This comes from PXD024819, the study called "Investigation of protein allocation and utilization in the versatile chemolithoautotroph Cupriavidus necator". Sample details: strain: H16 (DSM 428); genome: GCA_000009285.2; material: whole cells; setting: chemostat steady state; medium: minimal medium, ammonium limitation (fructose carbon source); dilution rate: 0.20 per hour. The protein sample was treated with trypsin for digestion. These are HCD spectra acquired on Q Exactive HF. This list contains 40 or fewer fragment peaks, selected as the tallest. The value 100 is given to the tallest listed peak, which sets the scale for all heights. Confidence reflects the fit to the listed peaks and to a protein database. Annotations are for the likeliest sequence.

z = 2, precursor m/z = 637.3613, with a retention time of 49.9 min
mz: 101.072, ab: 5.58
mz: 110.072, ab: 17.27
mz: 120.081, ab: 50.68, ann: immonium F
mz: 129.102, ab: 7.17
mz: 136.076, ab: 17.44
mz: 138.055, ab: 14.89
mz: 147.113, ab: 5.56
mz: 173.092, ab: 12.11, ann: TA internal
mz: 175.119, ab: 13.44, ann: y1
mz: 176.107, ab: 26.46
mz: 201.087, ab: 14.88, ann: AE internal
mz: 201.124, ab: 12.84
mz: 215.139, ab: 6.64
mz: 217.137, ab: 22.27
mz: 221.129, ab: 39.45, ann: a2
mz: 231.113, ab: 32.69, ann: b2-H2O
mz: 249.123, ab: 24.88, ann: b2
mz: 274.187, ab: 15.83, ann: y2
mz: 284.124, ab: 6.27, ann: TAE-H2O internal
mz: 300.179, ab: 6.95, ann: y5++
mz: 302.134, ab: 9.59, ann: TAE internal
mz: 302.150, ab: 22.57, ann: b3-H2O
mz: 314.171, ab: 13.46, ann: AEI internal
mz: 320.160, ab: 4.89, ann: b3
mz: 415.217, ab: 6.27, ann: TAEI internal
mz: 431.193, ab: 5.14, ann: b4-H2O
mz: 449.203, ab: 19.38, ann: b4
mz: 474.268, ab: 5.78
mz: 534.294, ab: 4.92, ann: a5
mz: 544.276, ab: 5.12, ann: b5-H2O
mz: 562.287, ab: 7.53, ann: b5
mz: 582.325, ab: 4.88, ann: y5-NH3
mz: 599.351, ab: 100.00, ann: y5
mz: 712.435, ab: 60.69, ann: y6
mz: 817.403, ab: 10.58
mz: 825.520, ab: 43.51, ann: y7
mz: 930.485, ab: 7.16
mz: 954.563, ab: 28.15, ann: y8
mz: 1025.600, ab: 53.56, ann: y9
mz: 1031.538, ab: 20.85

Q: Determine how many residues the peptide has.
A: 11 residues.

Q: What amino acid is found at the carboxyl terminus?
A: That is arginine (R).

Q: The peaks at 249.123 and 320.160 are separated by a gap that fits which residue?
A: gap=71.037; residue=alanine (A); residue mass=71.037

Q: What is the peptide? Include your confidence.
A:
- FTAEILPVEVR: 99%
Probable second peptide in the scan: MITLEVDLGER [z=2] - y4 474.268, y7 817.403, y8 930.485, y9 1031.538